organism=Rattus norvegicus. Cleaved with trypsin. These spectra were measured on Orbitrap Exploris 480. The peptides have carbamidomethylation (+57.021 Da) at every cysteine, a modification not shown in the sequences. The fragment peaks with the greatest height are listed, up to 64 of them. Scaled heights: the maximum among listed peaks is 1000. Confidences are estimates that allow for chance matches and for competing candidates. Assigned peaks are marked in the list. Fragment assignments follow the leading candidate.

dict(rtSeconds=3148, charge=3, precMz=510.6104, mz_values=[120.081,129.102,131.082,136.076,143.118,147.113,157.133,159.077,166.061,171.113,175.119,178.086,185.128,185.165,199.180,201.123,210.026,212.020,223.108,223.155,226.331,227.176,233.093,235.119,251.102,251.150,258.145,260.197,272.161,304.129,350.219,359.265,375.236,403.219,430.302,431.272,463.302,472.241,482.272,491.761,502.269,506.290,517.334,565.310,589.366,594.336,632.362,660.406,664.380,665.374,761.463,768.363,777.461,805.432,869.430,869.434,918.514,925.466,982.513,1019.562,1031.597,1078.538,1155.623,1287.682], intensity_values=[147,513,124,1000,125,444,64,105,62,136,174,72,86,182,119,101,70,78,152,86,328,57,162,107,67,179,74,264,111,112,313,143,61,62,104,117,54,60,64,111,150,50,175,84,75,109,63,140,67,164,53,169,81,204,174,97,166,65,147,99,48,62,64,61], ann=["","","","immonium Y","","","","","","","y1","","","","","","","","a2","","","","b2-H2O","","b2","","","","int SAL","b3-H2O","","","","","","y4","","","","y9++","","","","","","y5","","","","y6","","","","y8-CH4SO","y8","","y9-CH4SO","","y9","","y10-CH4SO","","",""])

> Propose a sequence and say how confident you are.
1. YSALILGM[Oxidation]AYGAKR, confident, 99%
Probable co-eluting peptide: VIHLSNLPHSGYSDSAVLK (4+, m/z 510.02): y1 147.113; y2 260.197; b3 350.219; y3 359.265; y4 430.302; b4 463.302; y5 517.334; y6 632.362; b6 664.380; b7 777.461; b11 1155.623